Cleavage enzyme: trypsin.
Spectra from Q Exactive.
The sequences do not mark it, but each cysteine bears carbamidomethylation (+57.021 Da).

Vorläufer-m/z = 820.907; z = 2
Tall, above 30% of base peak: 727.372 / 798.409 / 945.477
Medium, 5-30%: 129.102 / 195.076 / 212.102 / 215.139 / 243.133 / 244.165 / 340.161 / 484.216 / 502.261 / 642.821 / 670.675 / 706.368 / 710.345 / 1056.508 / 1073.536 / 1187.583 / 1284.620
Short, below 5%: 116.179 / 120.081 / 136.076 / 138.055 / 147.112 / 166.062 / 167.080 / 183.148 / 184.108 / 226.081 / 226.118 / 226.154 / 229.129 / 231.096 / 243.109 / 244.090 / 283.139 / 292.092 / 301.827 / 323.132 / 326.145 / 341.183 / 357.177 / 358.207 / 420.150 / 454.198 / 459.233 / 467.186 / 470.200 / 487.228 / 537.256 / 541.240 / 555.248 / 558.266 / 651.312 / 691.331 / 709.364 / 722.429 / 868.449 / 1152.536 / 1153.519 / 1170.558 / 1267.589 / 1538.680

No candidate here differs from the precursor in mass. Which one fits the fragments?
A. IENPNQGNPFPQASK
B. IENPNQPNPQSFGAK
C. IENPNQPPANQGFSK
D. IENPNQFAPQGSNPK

D fits best.

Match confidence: 0.99
Ion assignments: 120.081 is imm F, 129.102 is y1-H2O, 147.112 is y1, 184.108 is int NP-CO, 212.102 is int NP, 215.139 is a2, 226.081 is int EN-H2O, 226.118 is int PQ, 226.154 is y2-H2O, 243.109 is int NQ, 243.133 is b2, 244.090 is int EN, 244.165 is y2, 283.139 is int PQG, 326.145 is int NPN, 340.161 is int PNQ, 341.183 is y3-NH3, 357.177 is b3, 358.207 is y3, 484.216 is int PQGSN, 487.228 is int PNQF, 502.261 is y5, 558.266 is int PNQFA, 642.821 is y12(2+), 691.331 is y13-NH3(2+), 709.364 is y7-H2O, 710.345 is y7-NH3, 727.372 is y7, 798.409 is y8, 945.477 is y9, 1056.508 is y10-NH3, 1073.536 is y10, 1170.558 is y11-NH3, 1187.583 is y11, 1284.620 is y12